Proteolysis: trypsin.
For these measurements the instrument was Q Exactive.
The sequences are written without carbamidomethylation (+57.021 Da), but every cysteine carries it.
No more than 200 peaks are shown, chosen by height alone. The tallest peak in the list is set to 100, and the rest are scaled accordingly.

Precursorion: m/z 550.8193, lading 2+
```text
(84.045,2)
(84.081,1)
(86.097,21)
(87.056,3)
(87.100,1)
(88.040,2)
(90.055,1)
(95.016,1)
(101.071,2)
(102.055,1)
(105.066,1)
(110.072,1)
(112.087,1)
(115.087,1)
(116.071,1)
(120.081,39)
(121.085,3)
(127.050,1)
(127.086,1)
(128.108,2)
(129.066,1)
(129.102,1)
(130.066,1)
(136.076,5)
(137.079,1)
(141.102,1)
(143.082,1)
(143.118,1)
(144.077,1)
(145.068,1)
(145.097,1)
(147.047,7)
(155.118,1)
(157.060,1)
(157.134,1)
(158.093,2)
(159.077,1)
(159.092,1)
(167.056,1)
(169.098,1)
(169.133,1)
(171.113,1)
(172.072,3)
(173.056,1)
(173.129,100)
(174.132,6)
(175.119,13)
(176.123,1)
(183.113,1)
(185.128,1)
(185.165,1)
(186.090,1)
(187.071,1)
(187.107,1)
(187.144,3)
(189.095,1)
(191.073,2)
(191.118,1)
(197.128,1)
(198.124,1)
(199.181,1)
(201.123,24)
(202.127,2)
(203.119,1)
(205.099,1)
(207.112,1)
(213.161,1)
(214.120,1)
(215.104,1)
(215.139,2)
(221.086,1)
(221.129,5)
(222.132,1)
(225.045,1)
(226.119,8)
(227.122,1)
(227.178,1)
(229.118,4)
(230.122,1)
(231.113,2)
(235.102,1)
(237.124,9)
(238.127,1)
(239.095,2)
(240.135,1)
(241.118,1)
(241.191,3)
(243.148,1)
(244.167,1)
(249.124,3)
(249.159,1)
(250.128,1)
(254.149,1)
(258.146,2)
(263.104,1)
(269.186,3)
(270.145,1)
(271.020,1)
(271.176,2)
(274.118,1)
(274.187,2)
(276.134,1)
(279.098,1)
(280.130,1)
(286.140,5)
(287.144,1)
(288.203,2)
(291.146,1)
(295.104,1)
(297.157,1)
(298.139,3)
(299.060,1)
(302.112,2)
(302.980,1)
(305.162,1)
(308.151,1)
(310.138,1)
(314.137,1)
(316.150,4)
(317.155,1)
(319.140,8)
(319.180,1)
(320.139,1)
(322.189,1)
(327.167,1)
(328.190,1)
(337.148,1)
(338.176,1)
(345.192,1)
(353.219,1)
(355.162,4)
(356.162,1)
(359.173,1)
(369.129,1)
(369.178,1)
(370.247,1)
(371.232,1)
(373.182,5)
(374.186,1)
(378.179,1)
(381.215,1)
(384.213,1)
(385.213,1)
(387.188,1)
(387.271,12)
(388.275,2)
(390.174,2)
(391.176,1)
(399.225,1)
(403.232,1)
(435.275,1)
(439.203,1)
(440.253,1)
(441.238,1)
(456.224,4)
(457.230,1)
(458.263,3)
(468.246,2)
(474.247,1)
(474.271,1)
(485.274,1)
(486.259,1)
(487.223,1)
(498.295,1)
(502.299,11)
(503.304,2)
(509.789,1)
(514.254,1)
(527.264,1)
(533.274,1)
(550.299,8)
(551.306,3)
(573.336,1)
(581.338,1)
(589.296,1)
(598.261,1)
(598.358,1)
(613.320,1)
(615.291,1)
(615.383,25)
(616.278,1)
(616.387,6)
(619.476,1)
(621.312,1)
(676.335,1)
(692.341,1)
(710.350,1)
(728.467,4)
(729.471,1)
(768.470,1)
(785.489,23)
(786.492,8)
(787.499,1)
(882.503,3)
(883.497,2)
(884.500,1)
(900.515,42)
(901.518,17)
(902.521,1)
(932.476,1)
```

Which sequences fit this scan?
  SLDGLLDVLR 0.99

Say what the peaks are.
86.097 imm L/I | 87.100 imm L/I isotope | 88.040 imm D | 112.087 imm R-NH3 | 143.118 GL-CO internal | 158.093 y1-NH3 | 171.113 GL internal | 173.056 DG internal | 173.129 a2 | 174.132 a2 isotope | 175.119 y1 | 176.123 y1 isotope | 183.113 b2-H2O | 185.165 VL-CO internal | 187.107 DV-CO internal | 199.181 LL-CO internal | 201.123 b2 | 202.127 b2 isotope | 213.161 VL internal | 215.104 DV internal | 227.178 LL internal | 229.118 LD internal | 230.122 LD internal isotope | 271.176 y2-NH3 | 286.140 LDG internal | 287.144 LDG internal isotope | 288.203 y2 | 298.139 b3-H2O | 316.150 b3 | 317.155 b3 isotope | 328.190 LDV internal | 355.162 b4-H2O | 356.162 b4-H2O isotope | 370.247 y3-NH3 | 387.271 y3 | 388.275 y3 isotope | 399.225 LDGL internal | 458.263 a5 | 468.246 b5-H2O | 485.274 y4-NH3 | 486.259 b5 | 498.295 y9-H2O^2 | 502.299 y4 | 503.304 y4 isotope | 598.358 y5-NH3 | 615.383 y5 | 616.387 y5 isotope | 728.467 y6 | 729.471 y6 isotope | 785.489 y7 | 786.492 y7 isotope | 787.499 y7 2nd isotope | 882.503 y8-H2O | 900.515 y8 | 901.518 y8 isotope | 902.521 y8 2nd isotope

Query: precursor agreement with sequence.
Theory gives m/z 550.8191; the error is then +0.3 ppm.

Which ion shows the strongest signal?
The identity of the m/z 173.129 peak is a2: the first 2 residues (SL), charge 1+, minus CO.

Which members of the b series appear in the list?
b2, b3 and b5.

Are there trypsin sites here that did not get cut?
None present.